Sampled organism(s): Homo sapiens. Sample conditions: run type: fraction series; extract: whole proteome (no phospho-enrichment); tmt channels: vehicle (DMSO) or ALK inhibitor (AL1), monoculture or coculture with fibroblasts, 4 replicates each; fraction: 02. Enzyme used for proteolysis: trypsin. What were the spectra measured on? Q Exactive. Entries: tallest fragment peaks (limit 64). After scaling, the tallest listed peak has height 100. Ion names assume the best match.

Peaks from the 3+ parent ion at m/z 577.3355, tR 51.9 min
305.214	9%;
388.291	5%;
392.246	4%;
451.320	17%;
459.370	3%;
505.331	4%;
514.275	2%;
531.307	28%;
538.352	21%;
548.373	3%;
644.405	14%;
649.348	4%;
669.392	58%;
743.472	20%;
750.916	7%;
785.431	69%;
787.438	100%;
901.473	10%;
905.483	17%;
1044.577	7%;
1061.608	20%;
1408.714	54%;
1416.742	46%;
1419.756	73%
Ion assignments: 451.320 -> y1; 538.352 -> y2; 669.392 -> y3; 392.246 -> b1; 505.331 -> b2; 1061.608 -> b6; 531.307 -> b6(2+); 644.405 -> b3-NH3; 743.472 -> b4-NH3; 1044.577 -> b6-NH3; 305.214 -> whole tag
Best hit: (+304.21)-SIRVWDMSK(+304.21)
ID confidence: secure
Molecular formula: C65[13C]14H130N16[15N]4O20S
Error: +0.3 ppm
Backbone bonds with an ion: 5 of 8
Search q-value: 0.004
Taxon: Homo sapiens
Observed mass: 1728.985 Da
Stretches of unproven order: R3-D6